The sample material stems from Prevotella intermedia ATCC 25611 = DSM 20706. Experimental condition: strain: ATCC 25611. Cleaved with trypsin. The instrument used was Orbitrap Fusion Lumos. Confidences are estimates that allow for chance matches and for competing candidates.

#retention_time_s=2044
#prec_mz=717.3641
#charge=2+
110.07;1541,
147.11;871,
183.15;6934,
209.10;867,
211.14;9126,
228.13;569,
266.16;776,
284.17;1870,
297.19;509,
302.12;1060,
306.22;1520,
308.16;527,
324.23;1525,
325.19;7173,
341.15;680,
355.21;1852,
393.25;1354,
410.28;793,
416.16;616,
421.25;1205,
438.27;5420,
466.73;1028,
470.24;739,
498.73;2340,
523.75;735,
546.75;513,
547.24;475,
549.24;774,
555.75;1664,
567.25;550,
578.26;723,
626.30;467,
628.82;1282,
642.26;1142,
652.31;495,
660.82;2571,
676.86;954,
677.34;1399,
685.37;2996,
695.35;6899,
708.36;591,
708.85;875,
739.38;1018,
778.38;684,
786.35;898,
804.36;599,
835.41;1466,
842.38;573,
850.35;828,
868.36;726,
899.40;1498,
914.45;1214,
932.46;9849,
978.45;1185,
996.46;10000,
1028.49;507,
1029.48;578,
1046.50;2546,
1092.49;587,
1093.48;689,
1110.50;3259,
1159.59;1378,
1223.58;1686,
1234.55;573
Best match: LPINPGM(+15.99)PQDAHK (prob. 0.99)
Modifications: oxidation on M7 | Calculated monoisotopic mass: 1432.7133 Da | Error: +0.3 ppm | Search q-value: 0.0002 | Observed mass: 1432.714 Da | Peptide ends: one end was not made by the enzyme | Order not shown by the fragments: P8-Q9
Labelled peaks: {"imm H": 110.07, "y1": 147.11, "a2": 183.15, "internal AH": 209.10, "b2": 211.14, "internal IN": 228.13, "y2-H2O": 266.16, "y2": 284.17, "internal PGM(+15.99)": 302.12, "b3-H2O": 306.22, "b3": 324.23, "internal PIN": 325.19, "internal PQD": 341.15, "y3": 355.21, "a4": 410.28, "internal NPGM(+15.99)": 416.16, "b4-NH3": 421.25, "b4": 438.27, "y9-CH4SO 2+": 466.73, "y4": 470.24, "y9 2+": 498.73, "y10-CH4SO 2+": 523.75, "y10-H2O 2+": 546.75, "y10-NH3 2+": 547.24, "internal PQDAH": 549.24, "y10 2+": 555.75, "internal PINPGM(+15.99)": 626.30, "y12-CH4SO 2+": 628.82, "internal PGM(+15.99)PQD": 642.26, "y12-NH3 2+": 652.31, "y12 2+": 660.82, "y6-H2O": 677.34, "precursor-CH4SO 2+": 685.37, "y6": 695.35, "precursor-H2O 2+": 708.36, "precursor-NH3 2+": 708.85, "b7": 739.38, "y7-CH4SO": 778.38, "y8-CH4SO": 835.41, "y7": 842.38, "y8": 899.40, "y9-CH4SO": 932.46, "y9-H2O": 978.45, "y9": 996.46, "y10-CH4SO": 1046.50, "y10-H2O": 1092.49, "y10-NH3": 1093.48, "y10": 1110.50, "y11-CH4SO": 1159.59, "y11": 1223.58}